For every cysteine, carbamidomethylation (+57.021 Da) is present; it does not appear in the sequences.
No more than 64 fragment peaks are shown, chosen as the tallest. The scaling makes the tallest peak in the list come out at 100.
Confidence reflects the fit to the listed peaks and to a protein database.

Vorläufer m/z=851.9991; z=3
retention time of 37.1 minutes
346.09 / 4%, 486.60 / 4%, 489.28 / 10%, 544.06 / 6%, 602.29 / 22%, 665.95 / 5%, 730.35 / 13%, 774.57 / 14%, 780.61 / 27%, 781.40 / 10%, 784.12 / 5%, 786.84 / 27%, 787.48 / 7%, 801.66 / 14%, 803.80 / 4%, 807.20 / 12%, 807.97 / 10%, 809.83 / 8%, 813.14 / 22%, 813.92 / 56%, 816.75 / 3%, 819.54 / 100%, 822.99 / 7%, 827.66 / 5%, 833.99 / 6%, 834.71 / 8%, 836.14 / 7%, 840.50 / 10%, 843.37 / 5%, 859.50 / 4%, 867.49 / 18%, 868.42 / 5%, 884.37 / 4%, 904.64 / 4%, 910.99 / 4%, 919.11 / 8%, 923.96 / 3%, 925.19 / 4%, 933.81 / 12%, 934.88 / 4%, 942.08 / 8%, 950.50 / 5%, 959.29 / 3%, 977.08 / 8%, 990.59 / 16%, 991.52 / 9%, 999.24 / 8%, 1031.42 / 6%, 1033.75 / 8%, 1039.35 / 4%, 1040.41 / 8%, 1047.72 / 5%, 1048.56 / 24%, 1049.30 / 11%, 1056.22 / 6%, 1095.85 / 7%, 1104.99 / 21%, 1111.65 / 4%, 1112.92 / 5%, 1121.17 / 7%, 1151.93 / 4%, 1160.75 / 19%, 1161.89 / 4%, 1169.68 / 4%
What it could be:
* SEELDNS[Phospho]S[Phospho]SDDEDKLQIQEGR (confidence 65%)
* SEELDNS[Phospho]SS[Phospho]DDEDKLQIQEGR (confidence 20%)
* SEELDNSS[Phospho]S[Phospho]DDEDKLQIQEGR (confidence 10%)
Protein: Probable helicase senataxin (Setx, A2AKX3); Position in protein: 864-884; Taxon: Mus musculus
Peak labels (top candidate):
| m/z | ion |
|---|---|
| 346.09 | b3 |
| 489.28 | y4 |
| 602.29 | y5 |
| 665.95 | y11^2+ |
| 730.35 | y6 |
| 801.66 | y14-H3PO4^2+ |
| 807.20 | b14-H3PO4^2+ |
| 819.54 | p-H3PO4^3+ |
| 843.37 | y7 |
| 933.81 | y15^2+ |
| 942.08 | y16-H3PO4^2+ |
| 977.08 | b16^2+ |
| 1048.56 | y17^2+ or b18-H3PO4^2+ |
| 1104.99 | y18^2+ |
| 1112.92 | b19-H3PO4^2+ |
| 1169.68 | y19^2+ |

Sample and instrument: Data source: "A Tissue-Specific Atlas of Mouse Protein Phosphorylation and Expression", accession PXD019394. The material is from Mus musculus. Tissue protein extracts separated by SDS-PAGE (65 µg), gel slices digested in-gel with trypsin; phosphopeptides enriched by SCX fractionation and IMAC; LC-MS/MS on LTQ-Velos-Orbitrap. Sample conditions: run type: fraction series; material: testis; extract: phosphopeptides, SCX-IMAC enrichment; fraction: 6. Enzyme used for proteolysis: trypsin. The method of fragmentation was CID. Fragments were measured at unit resolution, so match them within 0.5 m/z.